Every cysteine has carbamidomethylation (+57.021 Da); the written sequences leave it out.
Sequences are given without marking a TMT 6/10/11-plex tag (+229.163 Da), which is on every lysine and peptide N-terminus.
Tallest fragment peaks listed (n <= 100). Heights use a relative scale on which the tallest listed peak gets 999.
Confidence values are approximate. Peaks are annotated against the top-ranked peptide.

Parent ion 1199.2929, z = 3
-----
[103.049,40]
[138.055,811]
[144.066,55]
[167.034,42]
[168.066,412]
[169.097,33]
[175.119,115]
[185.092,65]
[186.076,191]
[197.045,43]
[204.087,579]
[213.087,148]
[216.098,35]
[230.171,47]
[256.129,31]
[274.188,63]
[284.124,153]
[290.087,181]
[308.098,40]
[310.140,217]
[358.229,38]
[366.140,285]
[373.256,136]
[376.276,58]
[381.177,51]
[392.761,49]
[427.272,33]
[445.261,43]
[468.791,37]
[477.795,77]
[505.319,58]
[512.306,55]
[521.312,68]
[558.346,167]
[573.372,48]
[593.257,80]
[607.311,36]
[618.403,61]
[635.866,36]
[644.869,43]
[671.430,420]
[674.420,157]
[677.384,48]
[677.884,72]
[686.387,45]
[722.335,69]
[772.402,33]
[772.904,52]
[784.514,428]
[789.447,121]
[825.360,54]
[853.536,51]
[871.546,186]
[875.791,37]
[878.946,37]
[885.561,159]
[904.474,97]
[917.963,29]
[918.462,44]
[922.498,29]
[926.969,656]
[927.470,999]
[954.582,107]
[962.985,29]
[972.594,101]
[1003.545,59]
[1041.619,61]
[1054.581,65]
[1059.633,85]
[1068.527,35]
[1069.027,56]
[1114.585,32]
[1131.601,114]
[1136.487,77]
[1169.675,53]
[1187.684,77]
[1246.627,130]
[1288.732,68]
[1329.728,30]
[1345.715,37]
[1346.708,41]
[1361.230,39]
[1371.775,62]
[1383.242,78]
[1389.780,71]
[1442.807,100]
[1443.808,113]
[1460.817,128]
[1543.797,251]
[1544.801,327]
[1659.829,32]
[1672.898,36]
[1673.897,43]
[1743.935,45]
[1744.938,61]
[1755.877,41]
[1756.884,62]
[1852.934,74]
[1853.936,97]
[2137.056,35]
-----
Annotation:
175.119  y1 +R
274.188  y2 +V
373.256  y3 +V
573.372  y5 +SI
674.420  y6 +T
789.447  y7 +D
904.474  y8 +D
1003.545  y9 +V
1131.601  y10 +Q
1246.627  y11 +D
1543.797  y14 +PTV
772.402  y14^2
1755.877  y16 +PD
1852.934  y17 +P
926.969  y17^2
1068.527  y20^2 +PDA
358.229  b1 +Q
445.261  b2 +S
558.346  b3 +L
671.430  b4 +I
784.514  b5 +L
871.546  b6 +S
972.594  b7 +T
1059.633  b8 +S
1187.684  b9 +Q
1288.732  b10 +T
1389.780  b11 +T
1460.817  b12 +A
1672.898  b14 +PD
1743.935  b15 +A
1114.585  y10-17
917.963  y17-18^2
918.462  y17-17^2
853.536  b6-18
954.582  b7-18
1041.619  b8-18
1169.675  b9-18
1371.775  b11-18
1442.807  b12-18
169.097  AP internal
185.092  PD-28 internal
213.087  PD internal
216.098  SQ internal
284.124  APD internal
310.140  PPD internal
381.177  PDAP internal
593.257  PDAPPD internal
607.311  PPDPTV internal
230.171  cleaved tag
772.904  y14^2 iso1
927.470  y17^2 iso1
1069.027  y20^2 iso1
1443.808  b12-18 iso1
1544.801  y14 iso1
1673.897  b14 iso1
1744.938  b15 iso1
1756.884  y16 iso1
1853.936  y17 iso1
Suggested sequence: QSLILSTSQTTAPDAPPDPTVDQVDDTSIVVR, 0.99
PTMs: only the fixed ones
Calculated mass: 3594.8468 Da
Precursor mass error: +2.8 ppm
Species: Mus musculus
Observed mass: 3594.857 Da
Stretches of unproven order: P13-D14, P17-D18, P19-V21, S28-I29

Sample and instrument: Sampled organism(s): Mus musculus. Experimental condition: strain: NOD; fraction: HiRIEF fraction 01. Protein cleavage by trypsin. Acquisition details: instrument Q Exactive HF, fragmentation HCD.